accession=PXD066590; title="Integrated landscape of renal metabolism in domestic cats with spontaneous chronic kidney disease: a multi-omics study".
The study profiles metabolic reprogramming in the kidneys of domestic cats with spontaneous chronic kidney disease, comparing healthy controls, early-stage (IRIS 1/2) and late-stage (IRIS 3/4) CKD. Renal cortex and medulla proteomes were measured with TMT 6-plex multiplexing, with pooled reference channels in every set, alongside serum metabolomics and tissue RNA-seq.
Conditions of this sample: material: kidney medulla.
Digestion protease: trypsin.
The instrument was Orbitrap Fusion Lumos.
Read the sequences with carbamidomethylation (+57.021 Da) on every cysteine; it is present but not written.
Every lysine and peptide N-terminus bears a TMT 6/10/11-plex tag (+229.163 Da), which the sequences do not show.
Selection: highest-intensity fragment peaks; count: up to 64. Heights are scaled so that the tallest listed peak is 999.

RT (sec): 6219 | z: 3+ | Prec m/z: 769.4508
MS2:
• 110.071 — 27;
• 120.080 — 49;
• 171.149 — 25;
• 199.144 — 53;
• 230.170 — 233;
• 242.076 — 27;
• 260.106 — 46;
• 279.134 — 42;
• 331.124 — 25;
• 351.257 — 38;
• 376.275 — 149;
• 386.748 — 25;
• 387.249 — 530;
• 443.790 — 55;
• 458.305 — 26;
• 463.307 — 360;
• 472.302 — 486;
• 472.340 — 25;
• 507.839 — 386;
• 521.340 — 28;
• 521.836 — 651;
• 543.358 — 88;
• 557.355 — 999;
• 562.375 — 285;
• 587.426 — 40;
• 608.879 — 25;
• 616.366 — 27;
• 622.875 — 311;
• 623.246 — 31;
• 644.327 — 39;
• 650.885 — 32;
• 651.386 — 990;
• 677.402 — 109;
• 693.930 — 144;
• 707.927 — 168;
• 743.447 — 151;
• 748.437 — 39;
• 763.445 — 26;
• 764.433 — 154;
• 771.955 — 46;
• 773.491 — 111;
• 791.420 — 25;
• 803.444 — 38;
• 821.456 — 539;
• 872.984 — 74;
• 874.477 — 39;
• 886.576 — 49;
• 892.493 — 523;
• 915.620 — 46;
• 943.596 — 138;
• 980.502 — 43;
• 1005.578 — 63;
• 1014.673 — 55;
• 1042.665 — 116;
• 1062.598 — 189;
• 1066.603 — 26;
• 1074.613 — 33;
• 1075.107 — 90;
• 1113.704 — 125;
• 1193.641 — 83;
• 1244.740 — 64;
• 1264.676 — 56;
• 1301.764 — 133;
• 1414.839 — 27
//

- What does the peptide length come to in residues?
  17 residues.

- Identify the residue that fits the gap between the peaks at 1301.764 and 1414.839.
  Peak-to-peak difference 113.075; matches leucine or isoleucine (L/I), residue mass 113.084.

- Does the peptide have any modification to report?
  No reportable modification.

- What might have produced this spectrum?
  * KADIGVAMGIAGSDVSK (prob. 0.99)

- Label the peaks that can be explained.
  230.17 whole tag, 260.11 internal-AMG, 331.12 internal-AGSD, 376.28 y(1), 387.25 b(3)^2, 443.79 b(4)^2, 463.31 y(2), 472.30 b(5)^2, 521.84 b(6)^2, 557.36 b(7)^2, 562.38 y(3), 587.43 b(1), 622.88 b(8)^2, 651.39 b(9)^2, 677.40 y(4), 707.93 b(10)^2, 743.45 b(11)^2, 763.45 precursor-H2O^3, 764.43 y(5), 771.96 b(12)^2, 773.49 b(3), 803.44 y(6)-H2O, 821.46 y(6), 872.98 b(14)^2, 874.48 y(7)-H2O, 886.58 b(4), 892.49 y(7), 943.60 b(5), 1005.58 y(8), 1014.67 a(6), 1042.67 b(6), 1062.60 y(9), 1113.70 b(7), 1193.64 y(10), 1244.74 b(8), 1264.68 y(11), 1301.76 b(9), 1414.84 b(10)

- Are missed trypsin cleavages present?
  n = 1; after K1.